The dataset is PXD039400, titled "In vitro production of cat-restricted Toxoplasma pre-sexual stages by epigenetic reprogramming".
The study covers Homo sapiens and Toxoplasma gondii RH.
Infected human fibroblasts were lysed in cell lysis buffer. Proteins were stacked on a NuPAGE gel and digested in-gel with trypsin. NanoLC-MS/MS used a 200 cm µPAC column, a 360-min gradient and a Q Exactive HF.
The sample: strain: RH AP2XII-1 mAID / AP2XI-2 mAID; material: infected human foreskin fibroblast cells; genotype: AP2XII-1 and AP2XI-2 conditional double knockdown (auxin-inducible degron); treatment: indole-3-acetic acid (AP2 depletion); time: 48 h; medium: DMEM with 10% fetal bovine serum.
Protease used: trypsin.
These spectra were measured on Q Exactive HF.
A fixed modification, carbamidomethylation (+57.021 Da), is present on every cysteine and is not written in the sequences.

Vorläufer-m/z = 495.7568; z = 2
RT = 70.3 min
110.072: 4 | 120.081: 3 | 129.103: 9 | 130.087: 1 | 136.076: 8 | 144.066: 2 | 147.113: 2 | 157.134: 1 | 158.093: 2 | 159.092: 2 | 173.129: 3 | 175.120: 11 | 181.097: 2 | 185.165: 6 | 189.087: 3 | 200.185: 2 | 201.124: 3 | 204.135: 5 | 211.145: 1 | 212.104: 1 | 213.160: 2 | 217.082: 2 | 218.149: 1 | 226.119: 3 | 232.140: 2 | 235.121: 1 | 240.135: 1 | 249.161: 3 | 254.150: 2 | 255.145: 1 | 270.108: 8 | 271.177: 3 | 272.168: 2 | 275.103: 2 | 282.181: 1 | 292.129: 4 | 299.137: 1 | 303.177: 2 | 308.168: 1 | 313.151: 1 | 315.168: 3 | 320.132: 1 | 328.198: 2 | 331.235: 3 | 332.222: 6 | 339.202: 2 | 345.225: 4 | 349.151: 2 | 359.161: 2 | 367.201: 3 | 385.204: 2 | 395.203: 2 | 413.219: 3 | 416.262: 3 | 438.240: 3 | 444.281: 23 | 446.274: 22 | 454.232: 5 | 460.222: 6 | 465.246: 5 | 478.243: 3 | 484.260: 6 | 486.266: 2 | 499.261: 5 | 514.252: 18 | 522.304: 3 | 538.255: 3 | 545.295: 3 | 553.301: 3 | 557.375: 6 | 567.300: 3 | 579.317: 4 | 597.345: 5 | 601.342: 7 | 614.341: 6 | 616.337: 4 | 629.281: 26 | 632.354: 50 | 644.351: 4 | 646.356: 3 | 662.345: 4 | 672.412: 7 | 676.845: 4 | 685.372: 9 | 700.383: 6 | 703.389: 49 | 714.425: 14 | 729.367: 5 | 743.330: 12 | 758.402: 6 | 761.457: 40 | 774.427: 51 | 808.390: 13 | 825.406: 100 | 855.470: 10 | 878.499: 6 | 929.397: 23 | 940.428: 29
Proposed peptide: DTAAWTLGR, 0.99
Chemical formula: C43H67N13O14
Monoisotopic mass: 989.4930 Da
Precursor mass error: +6.1 ppm
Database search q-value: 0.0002
Measured neutral mass: 989.499 Da
Order taken from the database: none
Fragment ions: y(1)-NH3 at 158.093, W immonium at 159.092, y(1) at 175.120, a(2) at 189.087, b(2) at 217.082, y(2) at 232.140, b(3)-H2O at 270.108, y(5)-NH3++ at 308.168, y(3)-NH3 at 328.198, y(3) at 345.225, b(4) at 359.161, y(8)++ at 438.240, y(4) at 446.274, y(5)-H2O at 614.341, y(5) at 632.354, y(6)-H2O at 685.372, y(6) at 703.389, y(7) at 774.427